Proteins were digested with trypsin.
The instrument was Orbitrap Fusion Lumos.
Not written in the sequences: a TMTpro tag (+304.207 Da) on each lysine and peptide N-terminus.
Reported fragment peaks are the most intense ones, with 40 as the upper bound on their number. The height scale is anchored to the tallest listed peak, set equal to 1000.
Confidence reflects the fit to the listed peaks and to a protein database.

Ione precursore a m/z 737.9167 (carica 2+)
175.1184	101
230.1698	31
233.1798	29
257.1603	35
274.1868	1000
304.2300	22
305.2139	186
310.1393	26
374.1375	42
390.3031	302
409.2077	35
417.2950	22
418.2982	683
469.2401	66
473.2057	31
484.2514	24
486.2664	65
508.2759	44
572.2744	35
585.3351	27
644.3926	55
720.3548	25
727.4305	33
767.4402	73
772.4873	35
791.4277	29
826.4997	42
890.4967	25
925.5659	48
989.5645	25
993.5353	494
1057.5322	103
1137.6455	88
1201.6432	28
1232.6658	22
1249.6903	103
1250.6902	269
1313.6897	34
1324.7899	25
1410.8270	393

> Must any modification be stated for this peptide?
Yes. On the peptide: oxidation on M4.

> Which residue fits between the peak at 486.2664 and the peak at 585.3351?
The gap amounts to 99.0687; the matching residue is valine (V) at residue mass 99.0684.

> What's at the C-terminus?
Arginine (R).

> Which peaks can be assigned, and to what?
| m/z | ion |
|---|---|
| 175.1184 | y1 +R |
| 274.1868 | y2 +V |
| 486.2664 | y4 +PD |
| 585.3351 | y5 +V |
| 1057.5322 | y9 |
| 418.2982 | b1 +I |
| 644.3926 | b3 +PE |
| 791.4277 | b4 +M(+15.99) |
| 890.4967 | b5 +V |
| 989.5645 | b6 +V |
| 1201.6432 | b8 +PD |
| 257.1603 | y2-NH3 |
| 469.2401 | y4-NH3 |
| 767.4402 | y7-CH4SO |
| 993.5353 | y9-CH4SO |
| 727.4305 | b4-CH4SO |
| 826.4997 | b5-CH4SO |
| 925.5659 | b6-CH4SO |
| 1137.6455 | b8-CH4SO |
| 390.3031 | a1 |
| 374.1375 | int(PEM(+15.99)) |
| 473.2057 | int(PEM(+15.99)V) |
| 572.2744 | int(PEM(+15.99)VV) |
| 305.2139 | cleaved tag |

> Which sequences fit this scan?
IPEM(+15.99)VVPDVR
Assignment confidence: confident, 99%

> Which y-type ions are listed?
y1, y2, y4, y5 and y9.

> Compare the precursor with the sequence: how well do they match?
The error is +0.2 ppm relative to the theoretical m/z of 737.9166.

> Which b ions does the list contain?
b1, b3, b4, b5, b6 and b8.